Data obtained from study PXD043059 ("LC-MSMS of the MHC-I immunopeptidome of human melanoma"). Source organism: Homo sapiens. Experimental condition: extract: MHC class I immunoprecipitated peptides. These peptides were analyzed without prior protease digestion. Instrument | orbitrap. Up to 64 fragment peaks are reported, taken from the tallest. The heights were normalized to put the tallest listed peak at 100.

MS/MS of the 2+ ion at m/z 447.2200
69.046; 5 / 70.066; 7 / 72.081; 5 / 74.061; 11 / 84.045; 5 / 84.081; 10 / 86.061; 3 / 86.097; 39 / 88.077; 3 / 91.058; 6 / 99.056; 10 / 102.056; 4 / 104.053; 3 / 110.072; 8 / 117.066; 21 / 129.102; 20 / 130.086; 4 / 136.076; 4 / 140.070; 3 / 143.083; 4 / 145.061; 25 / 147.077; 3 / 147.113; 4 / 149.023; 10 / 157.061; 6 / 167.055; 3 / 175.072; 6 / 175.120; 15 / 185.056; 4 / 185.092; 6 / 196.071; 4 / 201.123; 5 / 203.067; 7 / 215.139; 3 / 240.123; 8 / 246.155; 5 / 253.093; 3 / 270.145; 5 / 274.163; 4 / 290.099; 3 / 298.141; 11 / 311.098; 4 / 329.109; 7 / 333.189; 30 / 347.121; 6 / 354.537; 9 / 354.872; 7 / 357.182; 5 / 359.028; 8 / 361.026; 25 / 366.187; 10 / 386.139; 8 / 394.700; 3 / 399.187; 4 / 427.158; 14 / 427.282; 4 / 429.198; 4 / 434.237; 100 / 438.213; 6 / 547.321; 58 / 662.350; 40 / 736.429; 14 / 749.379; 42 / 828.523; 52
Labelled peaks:
mz,ion
74.06,Imm-T
86.10,Imm-L/I
117.07,a2
145.06,b2
147.08,int. SS-CO
157.06,int. SS-H2O
175.07,int. SS
175.12,y1
185.06,int. SD-H2O
203.07,int. SD
215.14,int. LT
246.16,y2
274.16,y5^2
290.10,int. SSD
329.11,b4-H2O
333.19,y3
347.12,b4
366.19,y7-H2O^2
434.24,y4
438.21,prec-H2O^2
547.32,y5
662.35,y6
749.38,y7
Proposed peptides:
#1 GSSDLTSAR	99%
Modified residues: none | Formula: C34H60N12O16 | Monoisotopic mass: 892.4250 Da | Error: +0.5 ppm | Backbone bonds with an ion: 7 of 8 | Protein match: Protein TALPID3 (KIAA0586, Q9BVV6) | Position in protein: 52-60 | Neutral mass: 892.425 Da | Residues whose order the peaks leave open: G1-S2